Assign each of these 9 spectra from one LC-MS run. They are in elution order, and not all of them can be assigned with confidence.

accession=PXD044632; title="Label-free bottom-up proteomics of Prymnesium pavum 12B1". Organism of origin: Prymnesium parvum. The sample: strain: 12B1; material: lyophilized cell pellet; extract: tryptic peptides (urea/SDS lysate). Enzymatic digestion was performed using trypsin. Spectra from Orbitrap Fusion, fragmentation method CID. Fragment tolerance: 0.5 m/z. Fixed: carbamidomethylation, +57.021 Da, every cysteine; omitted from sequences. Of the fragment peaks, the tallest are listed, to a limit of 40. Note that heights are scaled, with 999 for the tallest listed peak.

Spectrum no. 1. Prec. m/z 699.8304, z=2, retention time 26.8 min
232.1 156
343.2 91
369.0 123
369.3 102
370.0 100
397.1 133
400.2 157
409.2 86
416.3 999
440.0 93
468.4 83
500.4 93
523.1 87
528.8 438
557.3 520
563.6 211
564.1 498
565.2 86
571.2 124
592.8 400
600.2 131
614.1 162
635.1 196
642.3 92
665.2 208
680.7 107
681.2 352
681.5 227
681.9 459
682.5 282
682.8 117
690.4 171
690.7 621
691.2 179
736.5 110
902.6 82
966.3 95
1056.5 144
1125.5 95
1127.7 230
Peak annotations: 902.6 -> y9; 1056.5 -> y11; 528.8 -> y11(2+); 557.3 -> y12(2+); 592.8 -> y13(2+); 642.3 -> y14(2+); 343.2 -> b4; 440.0 -> b5; 681.2 -> b8; 690.7 -> parent-H2O(2+)
Shortlist:
* DVAGPGPSGQSAAER - 0.99
Precursor error: -5.2 ppm | From protein: Transcription elongation factor Eaf N-terminal domain-containing protein (AB1Y20_023045, A0AB34JCX4)

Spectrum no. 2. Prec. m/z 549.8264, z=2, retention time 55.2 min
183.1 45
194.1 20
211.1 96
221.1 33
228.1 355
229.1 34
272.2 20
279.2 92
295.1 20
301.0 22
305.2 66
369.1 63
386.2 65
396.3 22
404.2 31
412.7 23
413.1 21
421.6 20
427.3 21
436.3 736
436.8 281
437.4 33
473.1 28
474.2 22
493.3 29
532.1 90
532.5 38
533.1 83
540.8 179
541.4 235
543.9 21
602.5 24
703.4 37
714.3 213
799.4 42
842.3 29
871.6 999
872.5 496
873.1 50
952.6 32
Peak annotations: 602.5 -> y5; 703.4 -> y6; 871.6 -> y8; 436.3 -> y8(2+); 493.3 -> y9(2+); 228.1 -> b2; 396.3 -> b4; 952.6 -> b9; 211.1 -> b2-NH3; 540.8 -> parent-H2O(2+); 872.5 -> y8 iso1
Shortlist:
* LNPATQTILK - 0.99
Precursor error: -5.6 ppm | From protein: G domain-containing protein (AB1Y20_004717, A0AB34IX16)

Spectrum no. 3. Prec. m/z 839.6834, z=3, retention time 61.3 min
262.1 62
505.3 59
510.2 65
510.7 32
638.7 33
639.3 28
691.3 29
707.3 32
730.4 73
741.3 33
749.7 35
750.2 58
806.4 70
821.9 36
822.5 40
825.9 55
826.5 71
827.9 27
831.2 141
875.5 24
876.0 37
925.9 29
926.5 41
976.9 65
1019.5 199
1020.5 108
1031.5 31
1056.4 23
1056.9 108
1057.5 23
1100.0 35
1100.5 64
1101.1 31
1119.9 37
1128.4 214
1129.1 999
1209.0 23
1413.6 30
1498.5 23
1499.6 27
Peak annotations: 505.3 -> y4; 691.3 -> y6; 1019.5 -> y9; 510.2 -> y9(2+); 638.7 -> y11(2+); 825.9 -> y14(2+); 875.5 -> y15(2+); 925.9 -> y16(2+); 1056.9 -> y18(2+); 1128.4 -> y20(2+); 262.1 -> b2; 1498.5 -> b13; 749.7 -> b13(2+); 1020.5 -> y9 iso1; 1499.6 -> b13 iso1
Shortlist:
* TCGSCTTVCVDKEPACADWATK - 0.99
Precursor error: -6.2 ppm | From protein: ShKT domain-containing protein (AB1Y20_019790, A0AB34JVN0)

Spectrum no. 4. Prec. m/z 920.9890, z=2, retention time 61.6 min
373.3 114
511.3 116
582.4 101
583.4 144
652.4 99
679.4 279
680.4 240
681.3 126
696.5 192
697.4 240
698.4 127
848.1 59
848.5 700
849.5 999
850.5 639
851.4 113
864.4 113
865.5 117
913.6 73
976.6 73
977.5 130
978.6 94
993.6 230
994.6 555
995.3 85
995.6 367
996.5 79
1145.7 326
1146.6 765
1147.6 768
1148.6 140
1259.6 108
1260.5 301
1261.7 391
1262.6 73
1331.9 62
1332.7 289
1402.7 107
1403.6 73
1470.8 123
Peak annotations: 373.3 -> y3; 848.5 -> y8; 977.5 -> y9; 1145.7 -> y11; 1259.6 -> y12; 511.3 -> b6; 582.4 -> b7; 696.5 -> b8; 993.6 -> b11; 679.4 -> b8-NH3; 976.6 -> b11-NH3; 864.4 -> y18(2+) or b10; 978.6 -> y9 iso1
Shortlist:
* LAAALAANPAEPPPPSPEK - 0.90
Precursor error: -5.2 ppm | From protein: HP domain-containing protein (AB1Y20_017897, A0AB34JQ23)

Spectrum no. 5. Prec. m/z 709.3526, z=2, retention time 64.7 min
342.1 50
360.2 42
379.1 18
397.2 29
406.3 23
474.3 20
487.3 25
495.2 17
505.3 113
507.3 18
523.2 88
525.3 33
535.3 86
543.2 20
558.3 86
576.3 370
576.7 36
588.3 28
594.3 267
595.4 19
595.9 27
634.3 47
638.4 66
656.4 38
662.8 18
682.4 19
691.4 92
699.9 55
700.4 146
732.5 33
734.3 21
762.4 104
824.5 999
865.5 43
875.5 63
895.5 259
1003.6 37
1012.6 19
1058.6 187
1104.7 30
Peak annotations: 824.5 -> y7; 895.5 -> y8; 1058.6 -> y9; 360.2 -> b5; 523.2 -> b6; 594.3 -> b7; 691.4 -> b8; 342.1 -> b5-H2O; 505.3 -> b6-H2O; 576.3 -> b7-H2O; 700.4 -> parent-H2O(2+); 595.4 -> b7 iso1
Shortlist:
* SGSGAYAPPNVLER - 0.90
Precursor error: -6.4 ppm | From protein: Glucosidase II subunit alpha (AB1Y20_010954, A0AB34ISS0)

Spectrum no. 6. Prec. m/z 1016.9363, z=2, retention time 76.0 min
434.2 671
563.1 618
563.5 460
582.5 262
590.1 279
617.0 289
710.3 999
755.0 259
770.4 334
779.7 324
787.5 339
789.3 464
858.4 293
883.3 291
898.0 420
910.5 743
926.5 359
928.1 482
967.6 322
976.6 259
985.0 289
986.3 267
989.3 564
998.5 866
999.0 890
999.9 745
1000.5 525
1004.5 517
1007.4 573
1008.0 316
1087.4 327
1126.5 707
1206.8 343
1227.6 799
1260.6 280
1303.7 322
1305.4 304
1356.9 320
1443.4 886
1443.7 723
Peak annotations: 434.2 -> y3; 710.3 -> y5; 910.5 -> y7; 1126.5 -> y9; 1227.6 -> y10; 1443.7 -> y12; 590.1 -> b6; 1007.4 -> parent-H2O(2+)
Shortlist:
* SDSATQSETSETVFEQMR - 0.90
Precursor error: -5.4 ppm | From protein: Uncharacterized protein (AB1Y20_001093, A0AB34JCY3)

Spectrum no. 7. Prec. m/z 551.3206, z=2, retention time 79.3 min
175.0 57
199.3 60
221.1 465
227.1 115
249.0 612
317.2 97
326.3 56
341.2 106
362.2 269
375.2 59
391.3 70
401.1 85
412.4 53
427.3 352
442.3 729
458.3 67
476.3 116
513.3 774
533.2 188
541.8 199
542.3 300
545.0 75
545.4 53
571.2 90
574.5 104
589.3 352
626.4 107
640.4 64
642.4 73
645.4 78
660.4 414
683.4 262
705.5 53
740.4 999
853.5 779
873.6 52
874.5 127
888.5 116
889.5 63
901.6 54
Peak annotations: 442.3 -> y4; 513.3 -> y5; 626.4 -> y6; 683.4 -> y7; 740.4 -> y8; 853.5 -> y9; 427.3 -> y9(2+); 249.0 -> b2; 362.2 -> b3; 476.3 -> b5; 589.3 -> b6; 660.4 -> b7; 401.1 -> b4-H2O; 458.3 -> b5-H2O; 571.2 -> b6-H2O; 642.4 -> b7-H2O; 221.1 -> a2; 391.3 -> a4; 542.3 -> parent-H2O(2+)
Shortlist:
* TFIGGLAPAVR - 0.99
Precursor error: -6.9 ppm | From protein: C2 domain-containing protein (AB1Y20_008771, A0AB34IU58)

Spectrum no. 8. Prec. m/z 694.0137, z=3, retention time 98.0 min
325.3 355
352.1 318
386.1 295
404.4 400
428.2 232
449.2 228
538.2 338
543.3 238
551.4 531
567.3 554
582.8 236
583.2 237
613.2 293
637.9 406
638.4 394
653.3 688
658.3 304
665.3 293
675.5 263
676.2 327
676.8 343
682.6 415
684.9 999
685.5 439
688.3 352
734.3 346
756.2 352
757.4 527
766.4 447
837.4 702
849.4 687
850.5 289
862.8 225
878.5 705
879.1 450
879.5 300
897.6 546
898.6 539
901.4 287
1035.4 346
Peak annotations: 404.4 -> y3; 567.3 -> y4; 638.4 -> y5; 766.4 -> y6; 837.4 -> y7; 583.2 -> b6; 428.2 -> b9(2+); 658.3 -> b14(2+); 757.4 -> b16(2+); 613.2 -> y11(2+) or b13-H2O(2+); 688.3 -> parent-H2O(3+)
Shortlist:
* LIAGLDGSQMASVAQAYEQK - 0.90
Precursor error: -5.5 ppm | From protein: Annexin (AB1Y20_019486, A0AB34JUP8)

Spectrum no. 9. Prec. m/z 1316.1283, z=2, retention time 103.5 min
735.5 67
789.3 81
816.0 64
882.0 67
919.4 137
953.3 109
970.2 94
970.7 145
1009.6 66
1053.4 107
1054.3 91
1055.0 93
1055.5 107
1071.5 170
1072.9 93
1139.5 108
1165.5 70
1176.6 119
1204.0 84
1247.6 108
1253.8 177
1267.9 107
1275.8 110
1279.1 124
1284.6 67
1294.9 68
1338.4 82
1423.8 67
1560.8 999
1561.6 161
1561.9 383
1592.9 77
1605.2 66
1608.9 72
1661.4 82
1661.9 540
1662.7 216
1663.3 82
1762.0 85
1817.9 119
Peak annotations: 919.4 -> y9; 1176.6 -> y12; 1275.8 -> y13; 1560.8 -> y16; 1661.9 -> y17; 1817.9 -> y19; 970.7 -> b10; 1071.5 -> b11; 953.3 -> b10-NH3; 1053.4 -> b11-H2O
Shortlist:
* AGNPDVMEGVTPGMVTGVTTEAIAGEK - 0.60
* something else - 0.40